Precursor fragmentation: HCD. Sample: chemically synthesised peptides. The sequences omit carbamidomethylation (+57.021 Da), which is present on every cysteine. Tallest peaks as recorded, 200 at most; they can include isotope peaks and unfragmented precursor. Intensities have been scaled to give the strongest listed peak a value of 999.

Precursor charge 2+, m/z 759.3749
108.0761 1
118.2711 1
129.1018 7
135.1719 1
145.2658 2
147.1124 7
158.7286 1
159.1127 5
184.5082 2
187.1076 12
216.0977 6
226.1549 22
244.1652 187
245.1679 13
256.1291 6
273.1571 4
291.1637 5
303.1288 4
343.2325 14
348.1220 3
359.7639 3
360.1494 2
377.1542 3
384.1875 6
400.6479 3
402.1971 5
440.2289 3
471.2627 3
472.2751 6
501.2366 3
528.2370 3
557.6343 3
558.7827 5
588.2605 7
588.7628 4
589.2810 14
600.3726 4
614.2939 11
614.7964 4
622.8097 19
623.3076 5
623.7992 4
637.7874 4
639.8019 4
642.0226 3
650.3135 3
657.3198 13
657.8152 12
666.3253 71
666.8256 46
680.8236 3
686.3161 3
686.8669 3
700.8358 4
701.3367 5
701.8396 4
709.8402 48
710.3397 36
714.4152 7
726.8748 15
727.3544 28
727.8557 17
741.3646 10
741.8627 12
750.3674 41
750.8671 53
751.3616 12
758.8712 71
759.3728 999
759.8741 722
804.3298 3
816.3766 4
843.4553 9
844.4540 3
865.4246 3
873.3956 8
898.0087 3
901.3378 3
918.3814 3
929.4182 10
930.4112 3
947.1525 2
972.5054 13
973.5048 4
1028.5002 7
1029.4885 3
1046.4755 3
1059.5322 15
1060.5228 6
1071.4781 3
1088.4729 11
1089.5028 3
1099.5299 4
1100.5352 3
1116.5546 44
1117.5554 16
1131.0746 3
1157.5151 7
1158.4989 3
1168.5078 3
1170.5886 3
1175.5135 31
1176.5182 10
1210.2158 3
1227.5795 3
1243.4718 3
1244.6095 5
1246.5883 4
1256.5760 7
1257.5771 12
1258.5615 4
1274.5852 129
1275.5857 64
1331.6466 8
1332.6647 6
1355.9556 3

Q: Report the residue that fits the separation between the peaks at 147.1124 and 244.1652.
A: Gap: 97.0528 | Match: proline (P) | Residue mass: 97.0528

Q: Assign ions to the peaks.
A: 147.1124: y1 +K | 244.1652: y2 +P | 343.2325: y3 +V | 472.2751: y4 +E | 600.3726: y5 +K | 714.4152: y6 +N | 843.4553: y7 +E | 972.5054: y8 +E | 1059.5322: y9 +S | 1116.5546: y10 +G | 558.7827: y10^2 | 1244.6095: y11 +Q | 622.8097: y11^2 | 1331.6466: y12 +S | 666.3253: y12^2 | 709.8402: y13^2 +S | 187.1076: b2 +VS | 402.1971: b4 +SQ | 804.3298: b8 | 918.3814: b9 +N | 1046.4755: b10 +K | 1175.5135: b11 +E | 588.2605: b11^2 | 1274.5852: b12 +V | 637.7874: b12^2 | 686.3161: b13^2 +P | 129.1018: y1-H2O | 226.1549: y2-H2O | 1099.5299: y10-NH3 | 1227.5795: y11-NH3 | 614.2939: y11-NH3^2 | 657.3198: y12-H2O^2 | 700.8358: y13-H2O^2 | 701.3367: y13-NH3^2 | 256.1291: b3-H2O | 384.1875: b4-H2O | 528.2370: b6-H2O | 1157.5151: b11-H2O | 1158.4989: b11-NH3 | 1256.5760: b12-H2O | 159.1127: a2 | 1246.5883: a12 | 750.3674: p-H2O^2 | 750.8671: p-NH3^2 | 759.3728: p^2 | 216.0977: internal SQ | 303.1288: internal SSQ | 360.1494: internal SSQG | 245.1679: y2 M+1 | 588.7628: b11^2 M+1 | 614.7964: y11-NH3^2 M+1 | 623.3076: y11^2 M+1 | 657.8152: y12-H2O^2 M+1 | 666.8256: y12^2 M+1 | 701.8396: y13-NH3^2 M+1 | 710.3397: y13^2 M+1 | 759.8741: p^2 M+1 | 844.4540: y7 M+1 | 973.5048: y8 M+1 | 1100.5352: y10-NH3 M+1 | 1117.5554: y10 M+1 | 1176.5182: b11 M+1 | 1275.5857: b12 M+1

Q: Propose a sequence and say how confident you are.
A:
1) VSSQGSEENKEVPK (confidence 0.99)